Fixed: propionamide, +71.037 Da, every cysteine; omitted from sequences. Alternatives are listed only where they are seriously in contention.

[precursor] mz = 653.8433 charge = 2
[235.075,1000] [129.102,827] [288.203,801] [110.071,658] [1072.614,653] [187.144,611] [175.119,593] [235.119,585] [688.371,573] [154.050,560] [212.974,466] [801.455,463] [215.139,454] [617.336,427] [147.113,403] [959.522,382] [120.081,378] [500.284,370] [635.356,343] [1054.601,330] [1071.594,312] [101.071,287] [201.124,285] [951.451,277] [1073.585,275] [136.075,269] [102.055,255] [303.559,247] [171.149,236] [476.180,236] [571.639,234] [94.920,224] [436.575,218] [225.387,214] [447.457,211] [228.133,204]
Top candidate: SM[+15.9949]LGTLAGANSLR
Reliability: very high, 99%
Next best: n/a
Modified residues: oxidation on M2; Calculated monoisotopic mass: 1305.6711 Da; Mass error: +0.7 ppm; Intensity explained: 35%; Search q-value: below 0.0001; Source protein: Plakophilin-1 (PKP1, Q28161); Protein positions: 709-721
Interpreted peaks: 175.119 y1; 235.075 b2; 288.203 y2; 617.336 y6; 688.371 y7; 801.455 y8; 959.522 y10; 1054.601 y11-H2O; 1072.614 y11

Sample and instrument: Sampled organism(s): Bos taurus. The sample: strain: German Holstein; material: kidney cortex and medulla; medium: total mixed ration, 15% crude protein. enzyme=trypsin. For these measurements the instrument was Q Exactive HF.